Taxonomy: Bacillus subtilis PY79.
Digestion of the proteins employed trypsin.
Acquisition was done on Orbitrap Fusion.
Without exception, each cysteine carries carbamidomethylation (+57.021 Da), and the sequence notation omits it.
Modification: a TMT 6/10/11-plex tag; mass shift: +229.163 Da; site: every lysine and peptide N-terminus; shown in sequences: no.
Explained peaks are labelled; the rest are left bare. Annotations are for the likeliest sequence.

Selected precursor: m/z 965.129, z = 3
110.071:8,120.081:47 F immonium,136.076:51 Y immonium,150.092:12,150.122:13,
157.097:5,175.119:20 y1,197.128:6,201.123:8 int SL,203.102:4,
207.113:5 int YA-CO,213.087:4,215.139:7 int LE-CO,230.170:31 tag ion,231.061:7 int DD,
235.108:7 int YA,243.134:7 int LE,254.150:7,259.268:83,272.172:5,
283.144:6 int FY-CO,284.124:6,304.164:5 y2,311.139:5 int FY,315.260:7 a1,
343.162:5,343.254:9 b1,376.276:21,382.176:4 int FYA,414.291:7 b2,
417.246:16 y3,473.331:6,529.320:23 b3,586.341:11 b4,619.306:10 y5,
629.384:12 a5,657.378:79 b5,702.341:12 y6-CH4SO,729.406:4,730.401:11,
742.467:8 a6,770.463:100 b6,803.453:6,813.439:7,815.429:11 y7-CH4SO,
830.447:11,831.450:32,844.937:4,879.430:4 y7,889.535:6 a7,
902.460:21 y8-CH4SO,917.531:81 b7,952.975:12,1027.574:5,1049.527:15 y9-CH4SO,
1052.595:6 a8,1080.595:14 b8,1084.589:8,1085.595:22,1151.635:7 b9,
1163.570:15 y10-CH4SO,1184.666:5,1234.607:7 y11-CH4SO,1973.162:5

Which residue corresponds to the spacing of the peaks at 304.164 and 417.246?
That is a gap of 113.082, so it matches leucine or isoleucine (L/I) (residue mass 113.084).

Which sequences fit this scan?
1) LADGAIFYAVDDDANFSLM[+15.9949]SDLER [confident]

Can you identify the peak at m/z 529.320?
The peak at m/z 529.320 is assigned to b3, which represents the first 3 residues (LAD), charge 1+.

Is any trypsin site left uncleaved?
Count: 0.